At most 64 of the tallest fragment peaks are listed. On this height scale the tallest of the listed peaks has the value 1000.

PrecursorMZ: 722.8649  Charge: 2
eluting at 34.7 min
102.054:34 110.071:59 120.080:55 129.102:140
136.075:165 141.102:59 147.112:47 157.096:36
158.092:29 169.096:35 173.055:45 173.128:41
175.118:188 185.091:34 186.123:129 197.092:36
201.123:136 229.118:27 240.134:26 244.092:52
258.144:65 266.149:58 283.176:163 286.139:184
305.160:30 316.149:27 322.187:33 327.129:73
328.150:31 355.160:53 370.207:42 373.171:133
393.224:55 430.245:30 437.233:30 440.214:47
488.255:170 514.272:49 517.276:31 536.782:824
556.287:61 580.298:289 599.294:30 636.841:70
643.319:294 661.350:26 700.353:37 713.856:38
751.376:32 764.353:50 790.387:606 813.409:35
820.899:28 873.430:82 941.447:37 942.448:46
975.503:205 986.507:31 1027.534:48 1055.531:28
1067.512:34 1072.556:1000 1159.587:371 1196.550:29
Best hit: GDISPK[Carbamidomethyl]FSYAFR (0.45); else GDLSPK[Carbamidomethyl]FSYAFR (0.45)
The sequence fits with Ile and with Leu.
Peak identities, assuming the first:
- 120.080: immonium F
- 136.075: immonium Y
- 157.096: int SP-CO
- 158.092: y1-NH3
- 173.055: b2
- 173.128: int IS-CO
- 175.118: y1
- 185.091: int SP
- 201.123: int IS
- 229.118: int DI
- 258.144: a3
- 283.176: int PK[Carbamidomethyl]
- 286.139: b3
- 305.160: y2-NH3
- 316.149: int DIS
- 322.187: y2
- 355.160: b4-H2O
- 370.207: int SPK[Carbamidomethyl]
- 373.171: b4
- 393.224: y3
- 430.245: int PK[Carbamidomethyl]F
- 488.255: y7^2
- 517.276: int SPK[Carbamidomethyl]F
- 536.782: y8^2
- 556.287: y4
- 580.298: y9^2
- 636.841: y10^2
- 643.319: y5
- 713.856: precursor-H2O^2
- 751.376: int PK[Carbamidomethyl]FSYA
- 790.387: y6
- 975.503: y7
- 1055.531: y8-NH3
- 1072.556: y8
- 1159.587: y9

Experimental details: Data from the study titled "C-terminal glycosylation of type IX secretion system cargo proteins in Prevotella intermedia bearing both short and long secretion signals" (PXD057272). Organism: Prevotella intermedia ATCC 25611 = DSM 20706. Experimental condition: strain: ATCC 25611; medium: brain-heart infusion and tryptic soy broth with hemin, vitamin K and cysteine; time: 24 h growth. Proteolytic enzyme: trypsin. Spectra from Orbitrap Fusion Lumos.